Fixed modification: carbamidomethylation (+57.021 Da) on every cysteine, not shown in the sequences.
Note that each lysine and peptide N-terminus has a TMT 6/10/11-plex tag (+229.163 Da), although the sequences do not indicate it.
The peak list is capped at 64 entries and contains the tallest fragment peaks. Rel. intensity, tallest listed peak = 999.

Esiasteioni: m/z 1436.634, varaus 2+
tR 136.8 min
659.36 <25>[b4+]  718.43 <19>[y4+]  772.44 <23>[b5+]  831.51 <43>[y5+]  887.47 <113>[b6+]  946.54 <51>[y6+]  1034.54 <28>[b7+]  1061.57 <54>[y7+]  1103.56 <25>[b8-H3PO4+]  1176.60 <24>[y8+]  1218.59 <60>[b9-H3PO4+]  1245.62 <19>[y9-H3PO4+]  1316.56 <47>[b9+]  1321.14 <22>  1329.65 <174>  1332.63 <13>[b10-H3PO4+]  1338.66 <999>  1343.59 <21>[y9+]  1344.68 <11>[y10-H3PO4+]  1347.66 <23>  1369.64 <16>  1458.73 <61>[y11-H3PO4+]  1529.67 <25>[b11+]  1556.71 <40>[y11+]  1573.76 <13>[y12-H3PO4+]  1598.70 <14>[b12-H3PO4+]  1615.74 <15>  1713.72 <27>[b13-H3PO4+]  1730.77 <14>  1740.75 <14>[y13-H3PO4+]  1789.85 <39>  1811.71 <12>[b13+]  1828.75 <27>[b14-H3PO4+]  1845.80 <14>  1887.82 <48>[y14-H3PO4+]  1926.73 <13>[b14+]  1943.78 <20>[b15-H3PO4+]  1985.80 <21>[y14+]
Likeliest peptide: SNVELDFS(+79.97)DNVS(+79.97)DDDINIDK (high, 99%)
Calculated monoisotopic mass: 2871.2506 Da; Share of listed intensity explained: 41%; Bonds covered: 11 of 19; From protein: Rhoptry protein (PF3D7_1466900, Q8IKG8); Location: 12-31; Organism: Plasmodium falciparum; Residues whose order the peaks leave open: S1-E4, S8-D9, N10-V11, N17-K20

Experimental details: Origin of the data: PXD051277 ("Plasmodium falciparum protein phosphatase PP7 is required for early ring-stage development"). Species: Plasmodium falciparum 3D7. Experimental condition: strain: 3D7 DiCre PP7-HA:loxP; material: schizonts (saponin-lysed parasite pellet); medium: RPMI 1640 with Albumax II in human erythrocytes; extract: SMOAC phosphopeptide enrichment, basic reversed-phase fractionation; tmt channels: vehicle (DMSO) vs rapamycin-induced PP7 disruption, 5 each; fraction: fraction 4. Digest: trypsin. Fragmentation by CID; spectra measured on Orbitrap Eclipse.